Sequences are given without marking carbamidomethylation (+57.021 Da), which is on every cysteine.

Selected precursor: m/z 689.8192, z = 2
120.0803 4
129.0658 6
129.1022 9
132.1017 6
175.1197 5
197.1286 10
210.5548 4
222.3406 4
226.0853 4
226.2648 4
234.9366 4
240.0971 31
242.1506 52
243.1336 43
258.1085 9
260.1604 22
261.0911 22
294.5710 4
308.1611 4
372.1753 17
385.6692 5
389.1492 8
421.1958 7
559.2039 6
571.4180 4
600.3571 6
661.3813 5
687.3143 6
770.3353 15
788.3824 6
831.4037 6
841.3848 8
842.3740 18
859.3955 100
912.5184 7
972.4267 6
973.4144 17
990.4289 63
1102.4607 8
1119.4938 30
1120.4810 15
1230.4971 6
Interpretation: KWEENTAMEQI, probability 99%
Mods: none; Formula: C59H91N15O21S; Calculated monoisotopic mass: 1377.6235 Da; Precursor error: +0.3 ppm; Share of listed intensity explained: 81%; Bond coverage: 5 of 10; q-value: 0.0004; Protein match: Monocarboxylate transporter 13 (LOC113493247, A0A7E5VF62); Precursor neutral mass: 1377.624 Da; Order not shown by the fragments: K1-N5, T6-A7
Identified fragments:
- 132.1017: y1
- 240.0971: internal EQ-H2O
- 242.1506: y2-H2O
- 243.1336: y2-NH3
- 258.1085: internal EQ
- 260.1604: y2
- 261.0911: internal ME
- 372.1753: y3-NH3
- 389.1492: internal MEQ
- 421.1958: b7-H2O(2+)
- 687.3143: b5
- 770.3353: b6-H2O
- 831.4037: a7
- 841.3848: b7-H2O
- 842.3740: b7-NH3
- 859.3955: b7
- 972.4267: b8-H2O
- 973.4144: b8-NH3
- 990.4289: b8
- 1102.4607: b9-NH3
- 1119.4938: b9
- 1230.4971: b10-NH3

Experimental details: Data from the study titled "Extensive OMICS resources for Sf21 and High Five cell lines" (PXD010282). Organisms in this study: Spodoptera frugiperda and Trichoplusia ni. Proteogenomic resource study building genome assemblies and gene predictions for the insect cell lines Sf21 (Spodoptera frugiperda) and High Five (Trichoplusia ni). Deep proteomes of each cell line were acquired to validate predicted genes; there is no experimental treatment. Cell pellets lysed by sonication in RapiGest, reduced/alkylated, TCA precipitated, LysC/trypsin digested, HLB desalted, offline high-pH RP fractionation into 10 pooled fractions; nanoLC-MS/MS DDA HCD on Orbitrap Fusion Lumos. Sample conditions: strain: High Five; material: cells; extract: tryptic peptides, high pH reversed-phase prefractionated; method: MaxQuant Andromeda peak list, HCD FTMS. Protein cleavage by trypsin. Fragment peaks have been charge-reduced to 1+ wherever their charge could be determined.